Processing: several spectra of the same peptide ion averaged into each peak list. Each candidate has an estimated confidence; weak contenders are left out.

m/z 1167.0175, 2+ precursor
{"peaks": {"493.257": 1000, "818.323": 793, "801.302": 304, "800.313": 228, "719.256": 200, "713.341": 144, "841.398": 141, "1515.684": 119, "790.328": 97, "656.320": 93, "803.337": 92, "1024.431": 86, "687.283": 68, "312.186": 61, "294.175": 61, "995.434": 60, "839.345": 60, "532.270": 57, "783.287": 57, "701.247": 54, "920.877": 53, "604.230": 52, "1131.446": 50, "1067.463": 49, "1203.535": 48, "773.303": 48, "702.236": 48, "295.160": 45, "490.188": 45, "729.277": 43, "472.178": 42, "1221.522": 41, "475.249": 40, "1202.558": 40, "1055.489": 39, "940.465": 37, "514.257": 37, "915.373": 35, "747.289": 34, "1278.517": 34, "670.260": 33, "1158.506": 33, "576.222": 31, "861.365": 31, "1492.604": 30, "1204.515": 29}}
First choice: MDATANDVPSEFDVQGYPTLY
Probability correct: 99%
Explained intensity: 80% | Bonds covered: 13 of 20 | From protein: Protein disulfide-isomerase (PDI, P52588) | Protein positions: 436-456
Interpreted peaks:
- 295.160: y_2
- 493.257: y_4
- 656.320: y_5
- 713.341: y_6
- 841.398: y_7
- 940.465: y_8
- 1055.489: y_9
- 1202.558: y_10
- 1515.684: y_13
- 490.188: b_5
- 604.230: b_6
- 719.256: b_7
- 818.323: b_8
- 915.373: b_9
- 1131.446: b_11
- 1278.517: b_12
- 1492.604: b_14
- 475.249: y_4-H2O
- 472.178: b_5-H2O
- 701.247: b_7-H2O
- 702.236: b_7-NH3
- 800.313: b_8-H2O
- 801.302: b_8-NH3
- 790.328: a_8
- 294.175: PTL-H2O internal
- 312.186: PTL internal
- 576.222: PSEFD internal

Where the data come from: Species: Zea mays. The peptide ions were fragmented by CID.